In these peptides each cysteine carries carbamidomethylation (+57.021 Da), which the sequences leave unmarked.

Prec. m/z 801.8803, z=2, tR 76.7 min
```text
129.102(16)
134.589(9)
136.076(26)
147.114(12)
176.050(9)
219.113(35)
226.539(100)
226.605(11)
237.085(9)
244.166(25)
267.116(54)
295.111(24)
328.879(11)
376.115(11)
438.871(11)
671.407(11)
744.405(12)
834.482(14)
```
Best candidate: YMMEDVYSIGGIPK (probable, 90%)
Chemical formula: C72H111N15O22S2
Explained intensity: 48%
Bond coverage: 5 of 13
Annotated peaks:
mz,ion
129.102,y1-18
136.076,imm. Y
147.114,y1
244.166,y2
267.116,a2
295.111,b2
376.115,int(MED)
671.407,y7
834.482,y8

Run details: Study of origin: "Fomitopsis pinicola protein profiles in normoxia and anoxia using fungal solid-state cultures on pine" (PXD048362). The sample was taken from Fomitopsis pinicola. Proteins run briefly into SDS-PAGE, excised as a single band, trypsin digested; peptides analysed by LC-MS/MS on an Orbitrap (Q-Exactive HF / Exploris 480). Protein cleavage by trypsin. Data were collected on Orbitrap Exploris 480.